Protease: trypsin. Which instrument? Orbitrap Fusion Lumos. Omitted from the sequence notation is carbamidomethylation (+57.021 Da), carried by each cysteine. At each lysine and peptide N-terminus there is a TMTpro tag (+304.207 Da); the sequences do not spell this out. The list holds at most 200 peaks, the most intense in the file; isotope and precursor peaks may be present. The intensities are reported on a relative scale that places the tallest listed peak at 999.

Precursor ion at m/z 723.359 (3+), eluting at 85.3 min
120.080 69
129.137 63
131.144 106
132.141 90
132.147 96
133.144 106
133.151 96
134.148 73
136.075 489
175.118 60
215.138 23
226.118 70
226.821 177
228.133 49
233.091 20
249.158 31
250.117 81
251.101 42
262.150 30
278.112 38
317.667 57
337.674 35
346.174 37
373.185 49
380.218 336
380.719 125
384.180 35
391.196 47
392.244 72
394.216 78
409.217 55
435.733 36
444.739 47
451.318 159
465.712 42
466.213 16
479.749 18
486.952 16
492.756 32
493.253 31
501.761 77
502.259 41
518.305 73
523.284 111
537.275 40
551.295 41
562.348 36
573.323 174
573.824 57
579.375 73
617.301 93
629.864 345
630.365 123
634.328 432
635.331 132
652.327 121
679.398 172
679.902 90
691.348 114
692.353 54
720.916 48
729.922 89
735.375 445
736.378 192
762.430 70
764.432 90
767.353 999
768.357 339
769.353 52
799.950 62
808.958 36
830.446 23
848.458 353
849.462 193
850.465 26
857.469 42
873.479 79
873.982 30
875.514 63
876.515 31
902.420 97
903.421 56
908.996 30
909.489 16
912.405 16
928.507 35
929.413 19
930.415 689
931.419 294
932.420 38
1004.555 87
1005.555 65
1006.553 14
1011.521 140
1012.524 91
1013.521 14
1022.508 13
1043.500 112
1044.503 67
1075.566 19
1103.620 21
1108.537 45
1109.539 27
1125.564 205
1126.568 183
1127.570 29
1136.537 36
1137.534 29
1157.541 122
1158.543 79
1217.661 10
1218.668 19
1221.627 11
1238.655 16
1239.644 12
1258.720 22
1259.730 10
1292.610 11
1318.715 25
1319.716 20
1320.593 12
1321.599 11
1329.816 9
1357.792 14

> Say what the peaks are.
mz,ion
120.080,imm F
129.137,reporter
131.144,reporter
132.141,reporter
132.147,reporter
133.144,reporter
133.151,reporter
134.148,reporter
136.075,imm Y
175.118,y1+
215.138,internal IT
226.118,internal PQ
228.133,internal IN
250.117,internal NY-CO
262.150,y2+
278.112,internal NY
317.667,y5++
373.185,internal PQF
391.196,internal YIN
392.244,b1+
409.217,y3+
523.284,b2+
537.275,y4+
617.301,y5-NH3+
634.328,y5+
635.331,y5+ M+1
652.327,b3+
735.375,y6+
736.378,y6+ M+1
767.353,b4+
768.357,b4+ M+1
830.446,y7-H2O+
848.458,y7+
849.462,y7+ M+1
850.465,y7+ M+2
902.420,a5+
903.421,a5+ M+1
912.405,b5-H2O+
930.415,b5+
931.419,b5+ M+1
932.420,b5+ M+2
1011.521,y8+
1012.524,y8+ M+1
1013.521,y8+ M+2
1043.500,b6+
1044.503,b6+ M+1
1108.537,y9-NH3+
1109.539,y9-NH3+ M+1
1125.564,y9+
1126.568,y9+ M+1
1127.570,y9+ M+2
1157.541,b7+
1158.543,b7+ M+1
1221.627,y10-NH3+
1238.655,y10+
1292.610,a8+
1320.593,b8+
1321.599,b8+ M+1

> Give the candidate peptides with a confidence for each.
SMEDYINYITPQFSR
Confidence: very high, 99%
Not ruled out: nothing close

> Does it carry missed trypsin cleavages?
It has none.

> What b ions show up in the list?
b1, b2, b3, b4, b5, b6, b7 and b8.

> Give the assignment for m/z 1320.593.
m/z 1320.593 is labelled b8+, which refers to the first 8 residues (SMEDYINY), charge 1+.

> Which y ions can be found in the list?
y1, y2, y3, y4, y5, y6, y7, y8, y9 and y10.